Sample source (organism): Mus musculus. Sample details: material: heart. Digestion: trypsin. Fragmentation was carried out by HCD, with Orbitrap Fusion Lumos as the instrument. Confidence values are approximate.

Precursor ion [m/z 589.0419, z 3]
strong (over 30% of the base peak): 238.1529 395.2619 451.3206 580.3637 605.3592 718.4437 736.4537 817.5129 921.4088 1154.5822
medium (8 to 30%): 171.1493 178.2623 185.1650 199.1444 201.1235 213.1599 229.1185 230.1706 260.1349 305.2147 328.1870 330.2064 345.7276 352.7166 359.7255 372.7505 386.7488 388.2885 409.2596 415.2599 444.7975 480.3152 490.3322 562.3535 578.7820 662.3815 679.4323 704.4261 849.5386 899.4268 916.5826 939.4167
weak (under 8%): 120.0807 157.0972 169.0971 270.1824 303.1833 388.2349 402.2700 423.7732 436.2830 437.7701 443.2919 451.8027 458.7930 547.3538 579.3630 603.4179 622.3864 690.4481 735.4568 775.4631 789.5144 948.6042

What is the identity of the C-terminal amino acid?
Lysine (K).

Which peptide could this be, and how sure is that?
GK[+304.2071]DIVVLGVEK[+304.2071]
Confidence in the match: very strong, 99%

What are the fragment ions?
{"y4": 736.4537, "y2": 580.3637, "b3": 605.3592, "y1": 451.3206, "b4": 718.4437, "b5": 817.5129, "y5": 849.5386, "y3": 679.4323, "b2": 490.3322, "internal-IV-CO": 185.1650, "cleaved tag": 305.2147, "internal-IV": 213.1599, "internal-DI-CO": 201.1235, "y2-H2O": 562.3535, "internal-VV": 199.1444, "internal-VV-CO": 171.1493, "b5++": 409.2596, "b6": 916.5826, "internal-DI": 229.1185, "b4++": 359.7255, "internal-DIV": 328.1870, "y6": 948.6042, "a4": 690.4481, "internal-VLG": 270.1824, "b3++": 303.1833, "a5": 789.5144, "b6++": 458.7930, "internal-GV": 157.0972}

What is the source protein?
Proteasome subunit alpha type-7 (Psma7, Q9Z2U0), residues 37 to 47.